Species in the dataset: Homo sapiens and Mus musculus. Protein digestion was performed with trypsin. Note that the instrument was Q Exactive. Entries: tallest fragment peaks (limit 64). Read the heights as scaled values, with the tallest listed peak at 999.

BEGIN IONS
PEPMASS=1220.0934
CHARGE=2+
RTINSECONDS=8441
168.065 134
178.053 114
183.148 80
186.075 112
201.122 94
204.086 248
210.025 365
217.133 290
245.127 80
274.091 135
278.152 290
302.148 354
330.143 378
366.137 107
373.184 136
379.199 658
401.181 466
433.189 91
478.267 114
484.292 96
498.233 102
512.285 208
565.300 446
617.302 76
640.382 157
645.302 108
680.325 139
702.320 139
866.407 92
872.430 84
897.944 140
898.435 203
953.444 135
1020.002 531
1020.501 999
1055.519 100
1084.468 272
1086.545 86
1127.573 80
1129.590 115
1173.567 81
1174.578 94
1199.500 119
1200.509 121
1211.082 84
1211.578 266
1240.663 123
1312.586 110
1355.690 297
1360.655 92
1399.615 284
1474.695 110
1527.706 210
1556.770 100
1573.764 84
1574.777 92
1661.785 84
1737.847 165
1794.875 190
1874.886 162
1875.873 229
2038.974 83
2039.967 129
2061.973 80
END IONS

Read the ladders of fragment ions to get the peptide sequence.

The 2+ precursor at m/z 1220.0934 corresponds to a neutral mass of 2438.172 Da.

Here is the y series, read from the C-terminus and starting from water plus a proton (19.018):
y2 278.152: +259.134 = a mass that would fit K + M
y3 379.199: +101.047 = T
y4 478.267: +99.068 = V
y5 565.300: +87.033 = S
y6 680.325: +115.025 = D
y7 866.407: +186.082 = W
y8 953.444: +87.037 = S
y9 1084.468: +131.024 = M
y10 1199.500: +115.032 = D
y11 1312.586: +113.086 = L/I
y12 1399.615: +87.029 = S
y13 1527.706: +128.091 = K
y15 1737.847: +210.141 = a mass that would fit L/I + P
y16 1794.875: +57.028 = G
Whole peptide (MH+) minus the last y ion: 644.30 = an unassigned stretch

b ladder (N-terminus first), start = proton (1.007):
b(n) 330.143: +329.136 = an unassigned stretch
b(n) 401.181: +71.038 = A
b(n) 498.233: +97.052 = P
b(n) 645.302: +147.069 = F
b(n) 702.320: +57.018 = G
b(n) 1127.573: +425.253 = an unassigned stretch
b(n) 1240.663: +113.090 = L/I
b(n) 1355.690: +115.027 = D
b(n) 1573.764: +218.074 = a mass that would fit A + M(+15.99), or M + S
b(n) 1874.886: +301.122 = a mass that would fit D + W

Combined: <gap 329.136>APFG<gap 210.141>KSLDMSWDSVT<gap 259.134>. These steps give only the mass of each gap. Any L could be I.

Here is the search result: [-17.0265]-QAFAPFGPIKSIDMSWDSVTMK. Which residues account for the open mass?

[-17.0265]-QAF accounts for the 329.136 gap (calc. 329.138).
PI accounts for the 210.141 gap (calc. 210.137).
MK accounts for the 259.134 gap (calc. 259.135).
Whole peptide: calculated 2438.165 Da, measured 2438.172.

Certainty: 0.99
Fragment annotation: 1020.501 [y18²⁺ 13C]; 379.199 [y3]; 1020.002 [y18²⁺]; 401.181 [b4]; 565.300 [y5]; 330.143 [b3]; 302.148 [a3]; 1355.690 [b13]; 217.133 [internal-PF-CO]; 278.152 [y2]; 1399.615 [y12]; 1084.468 [y9]; 1211.578 [prec-NH3²⁺]; 1527.706 [y13]; 512.285 [internal-PFGPI]; 1794.875 [y16]; 1737.847 [y15]; 1874.886 [b17]; 640.382 [internal-PFGPIK]; 897.944 [y16²⁺]; 680.325 [y6]; 702.320 [b7]; 373.184 [a4]; 953.444 [y8]; 2039.967 [y18 13C]; 1240.663 [b12]; 1200.509 [y10 13C]; 1199.500 [y10]; 478.267 [y4]; 1312.586 [y11]; 645.302 [b6]; 498.233 [b5]; 1055.519 [y19²⁺]; 201.122 [internal-SI]; 866.407 [y7]; 1574.777 [b15 13C]; 1573.764 [b15]; 1211.082 [prec-H2O²⁺]; 2038.974 [y18]; 1127.573 [b11]; 245.127 [internal-PF]; 617.302 [a6]